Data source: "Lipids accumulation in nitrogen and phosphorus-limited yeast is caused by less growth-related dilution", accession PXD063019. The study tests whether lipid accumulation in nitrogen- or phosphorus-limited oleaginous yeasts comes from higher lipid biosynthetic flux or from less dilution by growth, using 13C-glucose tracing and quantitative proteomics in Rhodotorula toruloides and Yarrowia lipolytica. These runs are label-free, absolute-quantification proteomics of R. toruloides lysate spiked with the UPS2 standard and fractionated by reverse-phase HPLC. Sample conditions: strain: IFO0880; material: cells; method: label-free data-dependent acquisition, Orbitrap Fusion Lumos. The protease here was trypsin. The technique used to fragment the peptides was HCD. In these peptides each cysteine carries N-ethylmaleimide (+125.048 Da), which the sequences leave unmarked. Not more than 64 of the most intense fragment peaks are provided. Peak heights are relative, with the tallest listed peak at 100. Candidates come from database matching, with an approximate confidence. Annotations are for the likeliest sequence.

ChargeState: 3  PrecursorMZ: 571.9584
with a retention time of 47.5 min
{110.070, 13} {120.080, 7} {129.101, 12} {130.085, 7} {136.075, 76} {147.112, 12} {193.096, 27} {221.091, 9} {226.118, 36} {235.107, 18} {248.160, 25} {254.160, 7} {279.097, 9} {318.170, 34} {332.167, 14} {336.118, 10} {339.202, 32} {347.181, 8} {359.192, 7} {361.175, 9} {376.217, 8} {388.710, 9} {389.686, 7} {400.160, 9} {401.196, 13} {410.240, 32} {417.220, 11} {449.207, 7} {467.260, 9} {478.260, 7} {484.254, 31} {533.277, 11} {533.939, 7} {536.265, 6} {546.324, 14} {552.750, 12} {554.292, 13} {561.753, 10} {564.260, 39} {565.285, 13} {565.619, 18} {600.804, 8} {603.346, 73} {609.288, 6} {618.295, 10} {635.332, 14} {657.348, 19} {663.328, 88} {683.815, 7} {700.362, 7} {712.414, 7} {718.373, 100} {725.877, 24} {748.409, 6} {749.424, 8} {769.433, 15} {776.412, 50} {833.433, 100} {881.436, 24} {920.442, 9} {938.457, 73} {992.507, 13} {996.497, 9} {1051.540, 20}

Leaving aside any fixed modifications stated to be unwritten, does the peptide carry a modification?
Yes, namely oxidation on M3.

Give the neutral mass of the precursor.
1712.853 Da, found by subtracting 1.00728 from the m/z and multiplying the difference by 3.

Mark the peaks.
129.101 y1-H2O+
130.085 y1-NH3+
136.075 imm. Y
147.112 y1+
193.096 internal-GY-CO
221.091 internal-GY
248.160 y2+
254.160 b2+
279.097 internal-YD
332.167 b5++
336.118 internal-GYD
359.192 y3-NH3+
376.217 y3+
388.710 b6++
401.196 b3+
417.220 b7++
536.265 a4+
546.324 y5+
564.260 b4+
603.346 y6+
635.332 a5+
663.328 b5+
700.362 y7-H2O+
712.414 b6-CH4SO+
718.373 y7+
769.433 b7-CH4SO+
776.412 b6+
833.433 b7+
881.436 y8+
920.442 y9-H2O+
938.457 y9+
996.497 b8+
1051.540 y10+

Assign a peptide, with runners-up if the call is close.
#1 RPM(+15.99)YVLGYDGGLQTK: 99%